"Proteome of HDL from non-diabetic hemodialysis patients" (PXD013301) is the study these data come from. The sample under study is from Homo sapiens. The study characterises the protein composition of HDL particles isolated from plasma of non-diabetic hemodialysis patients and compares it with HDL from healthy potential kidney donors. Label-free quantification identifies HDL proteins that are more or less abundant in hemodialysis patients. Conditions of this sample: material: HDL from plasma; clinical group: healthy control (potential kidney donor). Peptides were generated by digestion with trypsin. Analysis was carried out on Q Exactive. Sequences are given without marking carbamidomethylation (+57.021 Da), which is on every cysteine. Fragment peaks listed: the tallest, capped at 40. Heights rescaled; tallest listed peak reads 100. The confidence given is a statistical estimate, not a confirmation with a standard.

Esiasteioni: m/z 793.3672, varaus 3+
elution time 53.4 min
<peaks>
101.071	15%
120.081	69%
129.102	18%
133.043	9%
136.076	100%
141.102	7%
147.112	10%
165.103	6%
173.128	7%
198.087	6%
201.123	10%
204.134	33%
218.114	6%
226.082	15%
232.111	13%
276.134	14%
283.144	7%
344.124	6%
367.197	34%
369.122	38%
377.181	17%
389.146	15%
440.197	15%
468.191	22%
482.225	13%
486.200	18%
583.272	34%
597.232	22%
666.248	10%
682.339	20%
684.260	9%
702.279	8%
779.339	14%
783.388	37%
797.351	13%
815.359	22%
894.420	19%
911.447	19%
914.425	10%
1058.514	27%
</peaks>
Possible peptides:
  EPCVESLVS[+27.9949]QYFQTVTDYGK - fairly high, 85%
Elemental formula: C105H156N24O37S; Calculated monoisotopic mass: 2377.0784 Da; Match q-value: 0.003; From protein: Apolipoprotein A-II (APOA2, P02652); Protein's organism: Homo sapiens; Precursor neutral mass: 2377.080 Da
Labelled peaks: immonium Q 101.071; immonium F 120.081; y1-H2O 129.102; immonium C(cam) 133.043; immonium Y 136.076; y1 147.112; int. SL-CO 173.128; int. SL 201.123; y2 204.134; int. FQ 276.134; y3 367.197; b3-H2O 369.122; int. FQT 377.181; int. CVE 389.146; b4-H2O 468.191; y4 482.225; b4 486.200; y5 583.272; b5-H2O 597.232; y6 682.339; b6-H2O 684.260; b6 702.279; y7 783.388; b7-H2O 797.351; b7 815.359; y8-NH3 894.420; y8 911.447; b8 914.425; y9 1058.514